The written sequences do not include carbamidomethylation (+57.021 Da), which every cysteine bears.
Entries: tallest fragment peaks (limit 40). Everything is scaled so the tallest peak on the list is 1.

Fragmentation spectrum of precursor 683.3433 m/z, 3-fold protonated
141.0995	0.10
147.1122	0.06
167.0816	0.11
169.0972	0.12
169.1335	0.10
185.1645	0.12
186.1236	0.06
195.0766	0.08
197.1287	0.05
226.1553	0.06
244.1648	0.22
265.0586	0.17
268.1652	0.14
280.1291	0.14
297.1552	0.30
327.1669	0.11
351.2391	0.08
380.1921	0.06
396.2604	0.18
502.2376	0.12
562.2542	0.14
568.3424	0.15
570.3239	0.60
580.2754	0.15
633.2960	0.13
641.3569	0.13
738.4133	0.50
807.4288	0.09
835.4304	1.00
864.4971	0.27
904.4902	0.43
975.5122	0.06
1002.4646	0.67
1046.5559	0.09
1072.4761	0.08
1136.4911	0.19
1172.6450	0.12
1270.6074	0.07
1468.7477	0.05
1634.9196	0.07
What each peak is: 147.1122 y1, 244.1648 y2, 570.3239 y6, 975.5122 y10, 1046.5559 y11, 835.4304 y18++, 1002.4646 b11, 226.1553 y2-H2O, 327.1669 int. PASA, 380.1921 int. PPNA
Likeliest peptide: HSPGGPVDPASAPPPNAPTGPK, 30%

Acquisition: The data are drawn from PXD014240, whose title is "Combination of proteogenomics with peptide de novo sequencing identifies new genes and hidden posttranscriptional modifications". The sample analysed here came from Sordaria macrospora. Experimental condition: strain: R19027 (wild type); genotype: wild type; genome: PRJNA391581; material: mycelium; time: 7 days; medium: BMM liquid medium; method: trypsin digestion, pH 8. The enzyme used for digestion was trypsin.